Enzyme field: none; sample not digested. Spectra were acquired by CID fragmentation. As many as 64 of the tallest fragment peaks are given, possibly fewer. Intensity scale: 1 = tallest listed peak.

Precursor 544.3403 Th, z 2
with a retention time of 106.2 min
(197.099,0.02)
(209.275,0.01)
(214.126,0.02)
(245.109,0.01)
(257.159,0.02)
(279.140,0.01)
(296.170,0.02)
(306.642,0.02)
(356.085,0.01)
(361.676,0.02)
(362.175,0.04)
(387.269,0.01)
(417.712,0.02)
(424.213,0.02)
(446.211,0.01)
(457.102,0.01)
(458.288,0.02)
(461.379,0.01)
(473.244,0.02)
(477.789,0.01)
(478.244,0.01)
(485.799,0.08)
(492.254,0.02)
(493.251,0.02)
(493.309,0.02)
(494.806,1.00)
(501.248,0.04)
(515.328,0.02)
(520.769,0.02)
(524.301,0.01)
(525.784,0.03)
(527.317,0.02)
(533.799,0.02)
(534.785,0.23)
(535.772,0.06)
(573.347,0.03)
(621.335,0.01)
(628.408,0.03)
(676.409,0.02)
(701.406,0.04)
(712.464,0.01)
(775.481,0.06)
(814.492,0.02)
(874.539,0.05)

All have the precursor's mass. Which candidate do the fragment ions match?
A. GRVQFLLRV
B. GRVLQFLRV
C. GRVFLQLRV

(C)

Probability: 99%
Peak annotations: 197.099 [b2-17], 214.126 [b2], 257.159 [y2-17], 296.170 [b3-17], 387.269 [y3], 485.799 [b8^2], 515.328 [y4], 573.347 [b5], 628.408 [y5], 701.406 [b6], 775.481 [y6], 814.492 [b7], 874.539 [y7]